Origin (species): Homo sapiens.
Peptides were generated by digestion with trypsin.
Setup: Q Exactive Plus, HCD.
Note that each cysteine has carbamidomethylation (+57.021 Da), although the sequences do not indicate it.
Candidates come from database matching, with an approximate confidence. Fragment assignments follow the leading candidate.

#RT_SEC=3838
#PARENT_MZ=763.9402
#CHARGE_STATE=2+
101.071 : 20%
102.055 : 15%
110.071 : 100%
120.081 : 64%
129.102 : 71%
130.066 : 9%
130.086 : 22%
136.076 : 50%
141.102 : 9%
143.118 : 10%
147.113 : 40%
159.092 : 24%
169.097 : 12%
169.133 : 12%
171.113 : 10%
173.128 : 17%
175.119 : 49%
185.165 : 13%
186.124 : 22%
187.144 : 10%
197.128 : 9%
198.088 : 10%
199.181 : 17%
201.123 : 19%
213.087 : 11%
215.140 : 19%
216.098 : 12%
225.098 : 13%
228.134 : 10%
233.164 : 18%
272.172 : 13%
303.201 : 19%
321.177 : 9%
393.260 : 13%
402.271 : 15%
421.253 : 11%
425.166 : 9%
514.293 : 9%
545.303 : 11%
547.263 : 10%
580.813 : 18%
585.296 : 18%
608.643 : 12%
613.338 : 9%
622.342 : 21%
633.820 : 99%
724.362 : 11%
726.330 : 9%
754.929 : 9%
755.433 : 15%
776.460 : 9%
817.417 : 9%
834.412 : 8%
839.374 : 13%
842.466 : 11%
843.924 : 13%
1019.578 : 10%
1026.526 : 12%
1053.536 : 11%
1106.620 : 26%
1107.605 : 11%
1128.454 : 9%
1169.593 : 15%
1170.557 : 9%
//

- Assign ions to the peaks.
  110.071 = Imm-H, 120.081 = Imm-F, 129.102 = y(1)-H2O, 130.086 = y(1)-NH3, 143.118 = a(2), 147.113 = y(1), 171.113 = b(2), 228.134 = int AGV, 303.201 = y(3), 393.260 = a(4), 402.271 = y(4), 421.253 = b(4), 545.303 = y(12)-NH3^2, 613.338 = y(13)-H2O^2, 622.342 = y(13)^2, 754.929 = precursor-H2O^2, 755.433 = precursor-NH3^2, 776.460 = y(8), 1019.578 = y(11), 1026.526 = b(11), 1106.620 = y(12), 1107.605 = b(12)-H2O

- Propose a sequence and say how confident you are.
  - IGLHSGSVFAGVVGVK (0.99)

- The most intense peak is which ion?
  That's Imm-H at m/z 110.071, in other words the immonium ion of histidine.

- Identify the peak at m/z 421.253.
  m/z: 421.253 | Ion: b(4) | Description: the first 4 residues (IGLH), charge 1+